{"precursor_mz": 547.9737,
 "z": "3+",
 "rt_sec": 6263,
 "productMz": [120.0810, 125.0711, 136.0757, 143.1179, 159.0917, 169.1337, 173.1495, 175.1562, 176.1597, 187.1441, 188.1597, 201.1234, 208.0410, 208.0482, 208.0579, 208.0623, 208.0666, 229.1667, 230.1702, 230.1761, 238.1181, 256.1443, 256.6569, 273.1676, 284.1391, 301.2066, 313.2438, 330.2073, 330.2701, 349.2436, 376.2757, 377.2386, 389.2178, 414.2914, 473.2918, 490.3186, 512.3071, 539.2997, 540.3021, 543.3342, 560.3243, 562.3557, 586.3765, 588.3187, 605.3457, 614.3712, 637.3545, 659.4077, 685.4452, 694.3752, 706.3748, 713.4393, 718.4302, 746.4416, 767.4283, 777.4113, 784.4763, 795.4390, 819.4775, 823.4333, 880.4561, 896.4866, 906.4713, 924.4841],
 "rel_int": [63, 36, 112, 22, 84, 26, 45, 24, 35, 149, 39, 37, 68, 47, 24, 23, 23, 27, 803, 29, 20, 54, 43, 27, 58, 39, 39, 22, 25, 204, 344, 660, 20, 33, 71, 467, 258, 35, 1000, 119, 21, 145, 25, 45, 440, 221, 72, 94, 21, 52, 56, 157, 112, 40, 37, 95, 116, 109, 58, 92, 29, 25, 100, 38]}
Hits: {"[TMT6plex]-FYPWTIDNK[TMT6plex]": "99%"}
Mods: a TMT 6/10/11-plex tag on the N-terminus and a TMT 6/10/11-plex tag on K9
Chemical formula: C74[13C]8H118N14[15N]2O19
Monoisotopic mass: 1640.8968 Da
Precursor error: +1.5 ppm
Matched intensity: 71%
Backbone bonds with an ion: 8 of 8
Protein's organism: Homo sapiens
Measured neutral mass: 1640.899 Da
Peak assignments: 376.2757 y(1) | 490.3186 y(2) | 605.3457 y(3) | 718.4302 y(4) | 819.4775 y(5) | 377.2386 b(1) | 540.3021 b(2) | 637.3545 b(3) | 823.4333 b(4) | 924.4841 b(5) | 473.2918 y(2)-NH3 | 588.3187 y(3)-NH3 | 906.4713 b(5)-H2O | 349.2436 a(1) | 512.3071 a(2) | 795.4390 a(4) | 896.4866 a(5) | 256.1443 PW-CO internal | 284.1391 PW internal | 120.0810 immonium F | 136.0757 immonium Y | 159.0917 immonium W | 230.1702 cleaved tag
Probably co-isolated: [TMT6plex]-AIEAVAISPWK[TMT6plex], charge 3, m/z 548.34; its peaks: 414.2914 b(2) | 543.3342 b(3) | 562.3557 y(2) | 614.3712 b(4) | 659.4077 y(3) | 713.4393 b(5) | 746.4416 y(4) | 784.4763 b(6)

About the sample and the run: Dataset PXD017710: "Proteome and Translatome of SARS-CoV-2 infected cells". Material from Homo sapiens was analysed. Conditions of this sample: run type: fraction series; material: cells; fraction: 7. Digestion was done with trypsin. Spectra were recorded on Q Exactive HF using HCD fragmentation.